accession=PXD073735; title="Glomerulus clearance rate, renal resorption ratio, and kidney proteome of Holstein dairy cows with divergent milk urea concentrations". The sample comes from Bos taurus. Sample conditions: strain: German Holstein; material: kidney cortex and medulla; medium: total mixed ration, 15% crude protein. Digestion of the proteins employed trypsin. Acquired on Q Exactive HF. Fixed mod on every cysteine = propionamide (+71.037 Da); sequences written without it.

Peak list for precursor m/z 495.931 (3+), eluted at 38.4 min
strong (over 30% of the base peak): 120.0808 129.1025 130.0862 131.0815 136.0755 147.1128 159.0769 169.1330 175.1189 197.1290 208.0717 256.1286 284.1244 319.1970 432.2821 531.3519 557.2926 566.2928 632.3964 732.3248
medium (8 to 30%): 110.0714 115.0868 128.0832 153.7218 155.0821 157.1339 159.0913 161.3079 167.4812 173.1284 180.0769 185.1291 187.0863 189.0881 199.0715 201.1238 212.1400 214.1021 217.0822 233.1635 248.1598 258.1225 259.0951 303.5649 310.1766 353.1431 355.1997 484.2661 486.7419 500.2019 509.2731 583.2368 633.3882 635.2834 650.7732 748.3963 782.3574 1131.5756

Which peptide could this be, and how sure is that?
SAPVPGESETVIATK
Assignment confidence: 99%
Close rivals: n/a

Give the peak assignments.
a2	131.0815
y1-H2O	129.1025
y6	632.3964
y4	432.2821
y1	147.1128
y11^2	566.2928
y11-H2O^2	557.2926
int. PGE	284.1244
b3	256.1286
b2	159.0769
y3	319.1970
y1-NH3	130.0862
y5	531.3519
y2	248.1598
int. PGESE	500.2019
y11	1131.5756
b6	509.2731
b4	355.1997

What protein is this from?
General vesicular transport factor p115 (USO1, P41541), residues 827 to 841.

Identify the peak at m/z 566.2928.
m/z 566.2928 is assigned as y11^2, that is, the last 11 residues (PGESETVIATK), charge 2+.